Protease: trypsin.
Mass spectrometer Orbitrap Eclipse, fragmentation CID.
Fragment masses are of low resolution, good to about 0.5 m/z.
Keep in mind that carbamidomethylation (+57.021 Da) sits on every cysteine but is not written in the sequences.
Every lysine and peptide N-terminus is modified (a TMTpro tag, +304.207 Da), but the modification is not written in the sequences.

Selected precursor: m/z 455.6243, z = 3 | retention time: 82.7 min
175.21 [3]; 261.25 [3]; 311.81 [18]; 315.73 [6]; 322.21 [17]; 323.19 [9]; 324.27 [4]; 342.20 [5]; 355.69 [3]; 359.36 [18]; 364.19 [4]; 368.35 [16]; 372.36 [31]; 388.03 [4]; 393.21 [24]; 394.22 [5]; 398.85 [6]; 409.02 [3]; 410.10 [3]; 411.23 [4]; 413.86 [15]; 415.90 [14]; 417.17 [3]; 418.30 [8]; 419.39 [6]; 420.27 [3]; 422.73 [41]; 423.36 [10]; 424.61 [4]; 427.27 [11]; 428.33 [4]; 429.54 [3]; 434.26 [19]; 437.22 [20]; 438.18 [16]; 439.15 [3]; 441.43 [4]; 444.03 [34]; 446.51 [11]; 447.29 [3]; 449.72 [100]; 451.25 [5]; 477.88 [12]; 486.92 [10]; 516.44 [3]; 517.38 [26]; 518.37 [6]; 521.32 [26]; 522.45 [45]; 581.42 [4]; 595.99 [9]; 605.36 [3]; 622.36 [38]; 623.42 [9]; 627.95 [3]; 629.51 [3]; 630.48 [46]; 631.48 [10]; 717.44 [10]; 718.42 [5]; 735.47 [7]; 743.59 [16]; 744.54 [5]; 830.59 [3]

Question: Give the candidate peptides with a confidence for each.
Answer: IVLLTQAFR (prob. 0.99)

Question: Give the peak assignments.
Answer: y1 = 175.21, y4++ = 261.25, y5++ = 311.81, y2 = 322.21, y6-H2O++ = 359.36, y6++ = 368.35, b4++ = 372.36, y3 = 393.21, y3 isotope = 394.22, b5-H2O++ = 413.86, y7-H2O++ = 415.90, b1 = 418.30, b5++ = 422.73, parent-H2O+++ = 449.72, b6-H2O++ = 477.88, b6++ = 486.92, b2 = 517.38, b2 isotope = 518.37, y4 = 521.32, b7++ = 522.45, b8++ = 595.99, y5-NH3 = 605.36, y5 = 622.36, y5 isotope = 623.42, b3 = 630.48, b3 isotope = 631.48, y6-H2O = 717.44, y6 = 735.47, b4 = 743.59, b4 isotope = 744.54

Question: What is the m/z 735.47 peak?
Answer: The annotation at m/z 735.47 is y6, which stands for the last 6 residues (LTQAFR), charge 1+.

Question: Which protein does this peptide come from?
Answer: Glutaminase kidney isoform, mitochondrial (GLS, O94925), residues 208 to 216; it is shared, with other genes numbering 1.

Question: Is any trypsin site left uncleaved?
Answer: None present.

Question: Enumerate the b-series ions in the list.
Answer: b1, b2, b3, b4, b5, b6, b7 and b8.